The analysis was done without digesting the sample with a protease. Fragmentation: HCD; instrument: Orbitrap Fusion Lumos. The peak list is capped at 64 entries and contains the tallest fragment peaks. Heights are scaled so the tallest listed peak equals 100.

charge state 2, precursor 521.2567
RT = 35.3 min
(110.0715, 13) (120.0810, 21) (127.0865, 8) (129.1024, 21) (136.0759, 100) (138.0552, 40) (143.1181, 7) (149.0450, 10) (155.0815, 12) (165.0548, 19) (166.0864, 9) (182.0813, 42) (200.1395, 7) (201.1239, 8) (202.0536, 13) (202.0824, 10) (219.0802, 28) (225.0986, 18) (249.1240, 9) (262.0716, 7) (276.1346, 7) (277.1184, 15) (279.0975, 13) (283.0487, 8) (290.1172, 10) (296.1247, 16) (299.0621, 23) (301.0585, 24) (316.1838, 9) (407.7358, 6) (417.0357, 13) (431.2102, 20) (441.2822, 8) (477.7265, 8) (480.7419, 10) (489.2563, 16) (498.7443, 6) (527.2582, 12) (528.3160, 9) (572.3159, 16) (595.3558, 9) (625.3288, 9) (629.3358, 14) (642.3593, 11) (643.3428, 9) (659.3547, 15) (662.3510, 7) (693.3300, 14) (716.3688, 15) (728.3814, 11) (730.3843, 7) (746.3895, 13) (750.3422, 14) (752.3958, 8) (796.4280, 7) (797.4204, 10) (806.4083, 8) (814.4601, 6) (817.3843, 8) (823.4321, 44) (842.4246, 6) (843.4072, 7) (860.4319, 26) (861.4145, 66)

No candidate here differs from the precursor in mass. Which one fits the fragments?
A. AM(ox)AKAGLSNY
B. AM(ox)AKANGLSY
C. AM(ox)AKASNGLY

Choice A (AM(ox)AKAGLSNY).

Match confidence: confident
Fragment assignments: 136.0759 [imm Y], 155.0815 [b2-CH4SO+], 182.0813 [y1+], 219.0802 [b2+], 279.0975 [y2-NH3+], 290.1172 [b3+], 296.1247 [y2+], 489.2563 [precursor-CH4SO++], 595.3558 [b7-CH4SO+], 659.3547 [b7+], 728.3814 [b8-H2O+], 746.3895 [b8+], 752.3958 [y7+], 796.4280 [b9-CH4SO+], 806.4083 [y8-NH3+], 823.4321 [y8+], 842.4246 [b9-H2O+], 843.4072 [b9-NH3+], 860.4319 [b9+]